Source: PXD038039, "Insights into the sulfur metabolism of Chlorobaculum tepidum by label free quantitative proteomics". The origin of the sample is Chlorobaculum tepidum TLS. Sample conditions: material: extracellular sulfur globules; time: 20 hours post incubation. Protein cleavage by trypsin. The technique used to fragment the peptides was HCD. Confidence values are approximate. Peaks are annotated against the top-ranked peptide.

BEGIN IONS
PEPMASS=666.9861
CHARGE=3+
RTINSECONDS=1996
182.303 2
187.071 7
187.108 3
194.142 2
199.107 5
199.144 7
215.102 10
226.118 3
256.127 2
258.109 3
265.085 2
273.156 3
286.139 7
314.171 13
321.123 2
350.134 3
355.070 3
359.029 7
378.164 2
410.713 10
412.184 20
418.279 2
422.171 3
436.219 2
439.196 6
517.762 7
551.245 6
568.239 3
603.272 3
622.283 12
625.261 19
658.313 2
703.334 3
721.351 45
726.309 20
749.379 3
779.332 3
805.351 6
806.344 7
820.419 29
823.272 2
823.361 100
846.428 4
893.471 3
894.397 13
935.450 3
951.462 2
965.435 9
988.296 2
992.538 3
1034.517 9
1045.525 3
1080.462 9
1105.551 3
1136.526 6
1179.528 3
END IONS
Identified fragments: y3 439.196 | y4 568.239 | y5 625.261 | y6 726.309 | y7 823.361 | y7++ 412.184 | y8 894.397 | y9 965.435 | y10 1080.462 | y11 1179.528 | b3 273.156 | b4 436.219 | b5 551.245 | b6 622.283 | b7 721.351 | b8 820.419 | b8++ 410.713 | b10 1034.517 | b10++ 517.762 | b11 1105.551 | y2-NH3 321.123 | y3-NH3 422.171 | y7-H2O 805.351 | b3-NH3 256.127 | b7-H2O 703.334 | int DA 187.071 | int VD-CO 187.108 | int PT 199.107 | int VV 199.144 | int VD 215.102 | int DAA 258.109 | int TM(+31.99) 265.085 | int DAV 286.139 | int VVD 314.171 | int YDA 350.134
Peptide call: SGKYDAVVVDAAPTGETM(+31.99)R - 85%
Chemical formula: C83H135N23O32S
Calculated mass: 1997.9364 Da
Error: +0.0 ppm
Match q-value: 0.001
Protein: arsenite-transporting ATPase (CT1939, Q8KB52)
Residues: 122-140